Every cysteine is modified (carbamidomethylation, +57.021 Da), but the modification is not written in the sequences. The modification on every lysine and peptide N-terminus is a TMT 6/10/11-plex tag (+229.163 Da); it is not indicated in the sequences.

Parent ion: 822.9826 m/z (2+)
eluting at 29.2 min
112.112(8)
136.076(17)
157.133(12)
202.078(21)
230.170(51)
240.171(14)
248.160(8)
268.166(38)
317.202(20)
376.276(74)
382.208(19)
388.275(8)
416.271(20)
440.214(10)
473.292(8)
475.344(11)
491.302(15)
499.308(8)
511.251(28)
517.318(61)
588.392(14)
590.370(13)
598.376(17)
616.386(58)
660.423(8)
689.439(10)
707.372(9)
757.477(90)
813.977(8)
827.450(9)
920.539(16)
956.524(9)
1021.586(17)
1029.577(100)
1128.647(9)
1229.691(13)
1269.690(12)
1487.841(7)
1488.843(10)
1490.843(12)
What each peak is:
m/z 230.170: cleaved tag
m/z 317.202: b1
m/z 376.276: y1
m/z 388.275: a2
m/z 416.271: b2
m/z 440.214: VPNE internal
m/z 473.292: y2-H2O
m/z 491.302: y2
m/z 499.308: b3-H2O
m/z 517.318: b3
m/z 588.392: a4
m/z 590.370: y3
m/z 598.376: b4-H2O
m/z 616.386: b4
m/z 689.439: y4
m/z 813.977: parent-H2O^2
m/z 956.524: b7
m/z 1029.577: y7
m/z 1128.647: y8
m/z 1229.691: y9
m/z 1269.690: b10
Peptide call: SVTVPNEVVDK
P(correct): 99%
Also possible: none
Modified residues: only the fixed ones; Elemental formula: C67[13C]8H127N15[15N]2O23; Monoisotopic mass: 1643.9500 Da; Bonds covered: 8 of 10

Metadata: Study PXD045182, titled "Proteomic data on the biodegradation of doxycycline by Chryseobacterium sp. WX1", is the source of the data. The sample was obtained from Chryseobacterium sp. P567. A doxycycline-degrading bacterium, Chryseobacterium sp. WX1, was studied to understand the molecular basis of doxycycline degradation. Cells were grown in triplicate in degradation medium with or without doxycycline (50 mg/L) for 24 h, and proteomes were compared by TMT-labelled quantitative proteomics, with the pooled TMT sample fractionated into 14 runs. Sample details: strain: WX1; material: cells; time: 24 h; medium: doxycycline degradation medium. Proteolysis was carried out with trypsin. MS/MS on Orbitrap Exploris 480, fragmentation by HCD.